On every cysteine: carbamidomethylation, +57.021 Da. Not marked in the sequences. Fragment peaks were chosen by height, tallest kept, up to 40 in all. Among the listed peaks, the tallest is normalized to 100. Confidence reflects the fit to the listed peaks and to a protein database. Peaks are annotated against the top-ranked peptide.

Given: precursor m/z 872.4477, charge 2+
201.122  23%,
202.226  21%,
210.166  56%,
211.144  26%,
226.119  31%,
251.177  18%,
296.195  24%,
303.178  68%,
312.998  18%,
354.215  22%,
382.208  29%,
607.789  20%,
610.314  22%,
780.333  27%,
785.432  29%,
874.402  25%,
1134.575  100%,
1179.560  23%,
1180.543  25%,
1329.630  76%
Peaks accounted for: y2 +QR 303.178 | y7 785.432 | y10 +PHD 1134.575 | b2 +PQ 226.119 | b4 +GV 382.208 | b6 +ID 610.314 | a4 354.215 | int(LP) 211.144
ID: PQGVIDPHDLPQGSQR [65%]
Measured neutral mass: 1742.881 Da

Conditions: The study's record names Synechococcus sp. and Picosynechococcus sp. PCC 7002. APEX2 proximity labelling was used to map the thylakoid lumen proteome of the cyanobacterium Synechococcus sp. PCC 7002. Biotinylated proteins from cells expressing lumen-targeted PsbU-APEX2 were compared with those from cells expressing cytoplasmic GFP-APEX2 (two independent samples each) by label-free proteomics. In vivo biotin-phenol/H2O2 labelling, bead-beating lysis in RIPA buffer, streptavidin bead enrichment, on-bead trypsin digestion, STAGE-tip desalting; nanoLC on BEH C18 with a 160 min gradient, Q Exactive HF-X top-12 DDA; MaxQuant LFQ. Conditions of this sample: strain: PCC 7002; material: cells; medium: A+ medium, 37 °C, continuous light; treatment: biotin-phenol 2.5 mM 30 min then H2O2 10 mM 1 min (APEX2 labelling); extract: streptavidin enrichment of biotinylated proteins, on-bead trypsin digest. Proteolysis was carried out with trypsin. Data acquired on Q Exactive HF-X. Processing: isotope clusters collapsed and converted to charge 1; other peaks left as measured.